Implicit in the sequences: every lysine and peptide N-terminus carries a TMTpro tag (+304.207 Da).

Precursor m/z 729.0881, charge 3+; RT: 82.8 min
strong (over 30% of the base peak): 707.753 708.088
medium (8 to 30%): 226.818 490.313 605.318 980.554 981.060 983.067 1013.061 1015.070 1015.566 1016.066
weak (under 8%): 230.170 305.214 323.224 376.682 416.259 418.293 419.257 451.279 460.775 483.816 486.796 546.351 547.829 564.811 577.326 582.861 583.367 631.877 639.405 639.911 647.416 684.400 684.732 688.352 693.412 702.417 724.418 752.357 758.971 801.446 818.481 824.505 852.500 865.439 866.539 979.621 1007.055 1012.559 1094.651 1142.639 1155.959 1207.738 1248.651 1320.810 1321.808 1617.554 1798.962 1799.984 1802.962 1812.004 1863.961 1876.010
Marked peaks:
y5: 866.539
y6 +L: 979.621
y6^2: 490.313
y7 +D: 1094.651
y7^2: 547.829
y8 +L: 1207.738
y9 +L: 1320.810
b1 +N: 419.257
b3 +AD: 605.318
b4 +M[+15.9949]: 752.357
b5 +L: 865.439
y3-NH3: 647.416
b5-CH4SO: 801.446
b8-CH4SO: 1142.639
a3: 577.326
p-CH4SO^3: 707.753
whole tag: 305.214
y9 isotope: 1321.808
Matches:
1) NADM[+15.9949]LLLDLTTGKR (90%)
Calculated monoisotopic mass: 2184.2433 Da | Cleavages seen: 8 of 13 | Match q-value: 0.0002 | Organism: Bdellovibrio bacteriovorus | Order taken from the database: A2-D3, T10-R14

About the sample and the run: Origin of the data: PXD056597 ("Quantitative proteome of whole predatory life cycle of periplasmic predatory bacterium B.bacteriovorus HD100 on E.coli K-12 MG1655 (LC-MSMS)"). The sample originates from Bdellovibrio bacteriovorus HD100. Experimental condition: strain: HD100 and K-12 MG1655; material: cell pellet; genotype: wild type; medium: Ca/HEPES buffer. Peptides were produced with trypsin as the protease. Instrument used: Orbitrap Fusion Lumos.